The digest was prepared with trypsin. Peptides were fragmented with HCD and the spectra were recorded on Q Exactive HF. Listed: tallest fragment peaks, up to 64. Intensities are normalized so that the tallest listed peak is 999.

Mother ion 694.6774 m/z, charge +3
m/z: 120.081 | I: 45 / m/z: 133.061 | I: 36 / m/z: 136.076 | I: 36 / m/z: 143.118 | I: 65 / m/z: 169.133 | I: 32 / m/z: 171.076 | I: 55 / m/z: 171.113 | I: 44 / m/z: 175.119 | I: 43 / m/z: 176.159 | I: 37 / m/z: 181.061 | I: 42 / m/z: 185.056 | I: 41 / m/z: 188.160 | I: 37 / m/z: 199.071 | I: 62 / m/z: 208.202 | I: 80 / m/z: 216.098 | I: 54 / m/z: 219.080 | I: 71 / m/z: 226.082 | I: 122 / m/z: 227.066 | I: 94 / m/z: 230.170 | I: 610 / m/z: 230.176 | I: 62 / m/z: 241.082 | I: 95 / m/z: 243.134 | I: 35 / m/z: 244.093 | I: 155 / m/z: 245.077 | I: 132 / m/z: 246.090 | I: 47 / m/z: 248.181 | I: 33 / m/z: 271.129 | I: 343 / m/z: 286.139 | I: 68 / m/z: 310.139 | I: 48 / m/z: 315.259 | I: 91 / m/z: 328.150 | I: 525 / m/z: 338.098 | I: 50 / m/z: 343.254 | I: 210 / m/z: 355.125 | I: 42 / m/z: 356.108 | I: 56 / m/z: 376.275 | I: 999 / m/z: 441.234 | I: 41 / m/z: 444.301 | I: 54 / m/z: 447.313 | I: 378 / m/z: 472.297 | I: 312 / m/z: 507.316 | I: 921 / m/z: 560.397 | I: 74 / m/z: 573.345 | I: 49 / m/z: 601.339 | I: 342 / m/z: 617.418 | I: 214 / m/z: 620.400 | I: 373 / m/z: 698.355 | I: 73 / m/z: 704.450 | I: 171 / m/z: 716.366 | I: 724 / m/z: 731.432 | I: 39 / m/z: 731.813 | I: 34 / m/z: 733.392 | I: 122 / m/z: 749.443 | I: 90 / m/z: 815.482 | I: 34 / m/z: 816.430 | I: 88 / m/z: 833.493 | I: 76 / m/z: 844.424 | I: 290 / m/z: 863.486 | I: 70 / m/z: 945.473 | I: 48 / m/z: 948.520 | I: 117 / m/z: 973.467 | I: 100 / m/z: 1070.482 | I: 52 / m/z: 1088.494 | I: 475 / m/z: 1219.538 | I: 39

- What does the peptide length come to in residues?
  Residues: 13.

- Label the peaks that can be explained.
  376.28 is y1 +K[TMT6plex] | 507.32 is y2 +M | 620.40 is y3 +L | 749.44 is y4 +E | 863.49 is y5 +N | 343.25 is b1 +[TMT6plex]-L | 472.30 is b2 +E | 601.34 is b3 +E | 716.37 is b4 +D | 844.42 is b5 +Q | 973.47 is b6 +E | 1088.49 is b7 +D | 1219.54 is b8 +M | 731.43 is y4-H2O | 698.36 is b4-H2O | 1070.48 is b7-H2O | 315.26 is a1 | 444.30 is a2 | 573.35 is a3 | 816.43 is a5 | 945.47 is a6 | 216.10 is DQ-CO internal | 227.07 is ED-H2O internal | 243.13 is EL internal | 244.09 is DQ internal | 245.08 is ED internal | 246.09 is MN internal | 230.17 is intact tag

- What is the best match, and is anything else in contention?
  - [TMT6plex]-LEEDQEDMNELMK[TMT6plex] (99%)

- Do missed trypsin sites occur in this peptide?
  None were missed.

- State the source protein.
  Unconventional myosin-XVIIIa (MYO18A, Q92614), residues 1748 to 1760.